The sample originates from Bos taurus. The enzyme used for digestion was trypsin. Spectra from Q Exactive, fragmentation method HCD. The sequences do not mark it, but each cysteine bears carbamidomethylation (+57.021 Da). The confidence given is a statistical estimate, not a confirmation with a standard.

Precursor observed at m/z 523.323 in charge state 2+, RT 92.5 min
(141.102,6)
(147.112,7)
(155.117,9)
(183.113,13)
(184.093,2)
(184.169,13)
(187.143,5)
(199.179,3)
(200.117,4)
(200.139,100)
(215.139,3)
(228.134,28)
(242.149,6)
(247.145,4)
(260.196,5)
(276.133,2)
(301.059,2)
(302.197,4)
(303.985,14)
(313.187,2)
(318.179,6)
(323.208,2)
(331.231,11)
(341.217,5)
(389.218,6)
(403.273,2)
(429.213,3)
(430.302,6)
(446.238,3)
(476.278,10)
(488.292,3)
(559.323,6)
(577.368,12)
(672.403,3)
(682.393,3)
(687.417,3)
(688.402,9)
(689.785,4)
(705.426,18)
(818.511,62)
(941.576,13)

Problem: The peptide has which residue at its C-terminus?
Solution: It is lysine (K).

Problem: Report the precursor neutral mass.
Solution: By the relation M = (m/z − 1.00728) × 2, M is 1044.631 Da.

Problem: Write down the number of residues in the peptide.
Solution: A total of 9 residues.

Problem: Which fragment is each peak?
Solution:
200.139 → a2
818.511 → y7
228.134 → b2
705.426 → y6
577.368 → y5
331.231 → y3
688.402 → y6-NH3
147.112 → y1
242.149 → int(LQ)
318.179 → int(FVA)
389.218 → int(LQF)
430.302 → y4
341.217 → b3
260.196 → y2
247.145 → int(FV)
446.238 → int(QFVA)
323.208 → b3-H2O
276.133 → int(QF)

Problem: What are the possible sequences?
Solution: NILQFVAIK
Assignment confidence: very high, 99%

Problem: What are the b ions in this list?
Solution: b2 and b3.

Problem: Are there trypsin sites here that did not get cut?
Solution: No missed sites.

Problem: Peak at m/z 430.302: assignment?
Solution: The peak at m/z 430.302 is y4: the last 4 residues (VAIK), charge 1+.

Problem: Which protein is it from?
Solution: Nudix hydrolase 9 (NUDT9, F6RY34), residues 195 to 203.